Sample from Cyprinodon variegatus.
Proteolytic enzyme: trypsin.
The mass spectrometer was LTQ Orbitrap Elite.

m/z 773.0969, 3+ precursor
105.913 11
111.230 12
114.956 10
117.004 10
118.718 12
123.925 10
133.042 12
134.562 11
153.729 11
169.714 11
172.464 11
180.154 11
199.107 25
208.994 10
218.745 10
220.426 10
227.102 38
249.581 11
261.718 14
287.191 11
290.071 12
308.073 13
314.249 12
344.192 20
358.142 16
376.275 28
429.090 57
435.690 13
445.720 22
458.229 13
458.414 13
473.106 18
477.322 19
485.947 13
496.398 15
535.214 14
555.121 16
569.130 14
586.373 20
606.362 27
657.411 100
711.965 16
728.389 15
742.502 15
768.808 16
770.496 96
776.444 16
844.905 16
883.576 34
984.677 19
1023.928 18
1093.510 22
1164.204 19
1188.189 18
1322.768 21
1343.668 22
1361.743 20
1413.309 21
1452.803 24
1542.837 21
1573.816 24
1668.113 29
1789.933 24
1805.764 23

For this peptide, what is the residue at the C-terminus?
Lysine, written K.

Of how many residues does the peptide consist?
It has 17 residues.

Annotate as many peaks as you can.
657.41: b5+, 770.50: b6+, 883.58: b7+, 376.28: y1+, 606.36: y3+, 586.37: b4+, 477.32: y2+, 358.14: internal-PEM, 742.50: a6+, 287.19: b1+

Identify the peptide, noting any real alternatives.
[TMT6plex]-GIVSALLVPEMNEEETK[TMT6plex] (firm)

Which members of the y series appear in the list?
y1, y2 and y3.

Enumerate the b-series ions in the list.
b1, b4, b5, b6 and b7.

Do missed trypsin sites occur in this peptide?
Zero missed sites.

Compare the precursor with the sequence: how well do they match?
The deviation from the calculated m/z of 773.0957 is +1.6 ppm.